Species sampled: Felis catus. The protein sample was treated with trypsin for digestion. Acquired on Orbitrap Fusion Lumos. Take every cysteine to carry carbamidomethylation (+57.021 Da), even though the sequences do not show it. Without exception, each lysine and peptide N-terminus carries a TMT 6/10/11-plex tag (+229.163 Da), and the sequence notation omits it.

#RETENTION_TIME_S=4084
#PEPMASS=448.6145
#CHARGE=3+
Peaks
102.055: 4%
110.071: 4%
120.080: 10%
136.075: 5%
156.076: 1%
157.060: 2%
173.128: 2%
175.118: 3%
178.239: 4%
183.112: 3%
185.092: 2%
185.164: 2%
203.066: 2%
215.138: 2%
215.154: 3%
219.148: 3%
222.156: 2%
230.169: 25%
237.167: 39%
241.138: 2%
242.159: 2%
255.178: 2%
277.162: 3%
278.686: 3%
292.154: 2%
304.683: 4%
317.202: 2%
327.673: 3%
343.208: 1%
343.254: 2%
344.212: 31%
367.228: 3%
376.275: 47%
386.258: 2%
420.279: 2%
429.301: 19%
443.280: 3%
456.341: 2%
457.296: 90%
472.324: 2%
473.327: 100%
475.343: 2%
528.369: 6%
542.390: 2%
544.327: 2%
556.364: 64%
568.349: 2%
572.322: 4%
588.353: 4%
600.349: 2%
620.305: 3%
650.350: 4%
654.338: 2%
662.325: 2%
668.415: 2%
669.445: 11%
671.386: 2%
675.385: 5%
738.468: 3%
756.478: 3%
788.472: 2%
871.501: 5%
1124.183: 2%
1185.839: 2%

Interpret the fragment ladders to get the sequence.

Neutral precursor mass: 1342.822 Da, from m/z 448.6145 at charge 3+.

y series | from C-terminus | start H2O + H+ (19.018):
y1 376.275: +357.257 = K(+229.16)
y2 473.327: +97.052 = P
y3 588.353: +115.026 = D
y4 675.385: +87.032 = S
y5 788.472: +113.087 = L/I
Remaining mass between the last y ion and MH+: 555.36 = an unread stretch

Series: b; read from: N-terminus; start: a proton (1.007):
b1 344.212: +343.205 = N with the terminal +229.16
b2 457.296: +113.084 = L/I
b3 556.364: +99.068 = V
b4 669.445: +113.081 = L/I
b5 756.478: +87.033 = S
b6 871.501: +115.023 = D
MH+ - H2O - last b ion: 454.32 = a gap that fits K(+229.16) + P (order open)

NIVLSDPK, calculated mass 1342.823 Da, is the peptide that was matched. The mass differences alone cannot distinguish L from I.

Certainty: 99%
Identified fragments: 376.275 = y1 | 473.327 = y2 | 237.167 = y2²⁺ | 588.353 = y3 | 675.385 = y4 | 788.472 = y5 | 344.212 = b1 | 457.296 = b2 | 556.364 = b3 | 669.445 = b4 | 756.478 = b5 | 871.501 = b6 | 738.468 = b5-H2O | 429.301 = a2 | 528.369 = a3 | 203.066 = internal SD | 230.169 = tag ion